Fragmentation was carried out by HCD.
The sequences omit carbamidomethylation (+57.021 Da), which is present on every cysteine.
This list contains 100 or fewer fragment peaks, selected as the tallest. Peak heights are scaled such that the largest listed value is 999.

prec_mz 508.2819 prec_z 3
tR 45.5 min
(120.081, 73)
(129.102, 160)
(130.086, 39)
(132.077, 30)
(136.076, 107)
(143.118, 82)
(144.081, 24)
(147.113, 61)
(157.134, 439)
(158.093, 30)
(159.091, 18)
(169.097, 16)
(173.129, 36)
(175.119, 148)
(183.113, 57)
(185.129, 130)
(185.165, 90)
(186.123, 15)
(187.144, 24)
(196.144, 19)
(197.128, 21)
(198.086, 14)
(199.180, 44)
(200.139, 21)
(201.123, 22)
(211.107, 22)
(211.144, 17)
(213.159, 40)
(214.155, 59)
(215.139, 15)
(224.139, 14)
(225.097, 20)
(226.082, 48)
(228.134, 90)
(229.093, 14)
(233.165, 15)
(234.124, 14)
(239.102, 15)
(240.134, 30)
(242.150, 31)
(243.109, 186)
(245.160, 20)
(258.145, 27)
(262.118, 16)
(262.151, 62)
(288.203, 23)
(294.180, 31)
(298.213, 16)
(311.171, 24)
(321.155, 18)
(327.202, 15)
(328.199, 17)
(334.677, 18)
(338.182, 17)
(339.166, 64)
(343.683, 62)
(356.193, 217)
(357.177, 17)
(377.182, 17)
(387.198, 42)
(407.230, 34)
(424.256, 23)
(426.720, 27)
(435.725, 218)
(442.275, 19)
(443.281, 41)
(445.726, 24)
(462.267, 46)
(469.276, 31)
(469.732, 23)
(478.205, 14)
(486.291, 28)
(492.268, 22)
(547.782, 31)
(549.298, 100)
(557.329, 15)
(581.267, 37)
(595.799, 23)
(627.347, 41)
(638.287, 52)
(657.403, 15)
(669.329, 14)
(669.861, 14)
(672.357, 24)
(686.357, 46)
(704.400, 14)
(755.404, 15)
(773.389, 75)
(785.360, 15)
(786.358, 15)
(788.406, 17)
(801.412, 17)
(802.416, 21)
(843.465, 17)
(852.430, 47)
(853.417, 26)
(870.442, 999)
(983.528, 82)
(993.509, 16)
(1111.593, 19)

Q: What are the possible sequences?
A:
#1 AILNQIPSHSSSIR - 0.99

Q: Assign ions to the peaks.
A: 175.119 -> y1; 288.203 -> y2; 462.267 -> y4; 549.298 -> y5; 686.357 -> y6; 343.683 -> y6++; 773.389 -> y7; 387.198 -> y7++; 870.442 -> y8; 435.725 -> y8++; 983.528 -> y9; 492.268 -> y9++; 1111.593 -> y10; 669.861 -> y12++; 185.129 -> b2; 298.213 -> b3; 158.093 -> y1-NH3; 669.329 -> y6-NH3; 334.677 -> y6-H2O++; 852.430 -> y8-H2O; 853.417 -> y8-NH3; 426.720 -> y8-H2O++; 547.782 -> y10-NH3++; 157.134 -> a2; 173.129 -> SI-CO internal; 183.113 -> SI-H2O internal; 200.139 -> LN-CO internal; 201.123 -> SI internal; 211.144 -> IP internal; 214.155 -> QI-CO internal; 225.097 -> SH internal; 228.134 -> LN internal; 242.150 -> QI internal; 243.109 -> NQ internal; 356.193 -> LNQ internal; 469.276 -> ILNQ internal

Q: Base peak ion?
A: It is y8 at m/z 870.442: the last 8 residues (PSHSSSIR), charge 1+.

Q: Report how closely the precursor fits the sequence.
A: Calculated m/z 508.2827 implies an error of -1.6 ppm.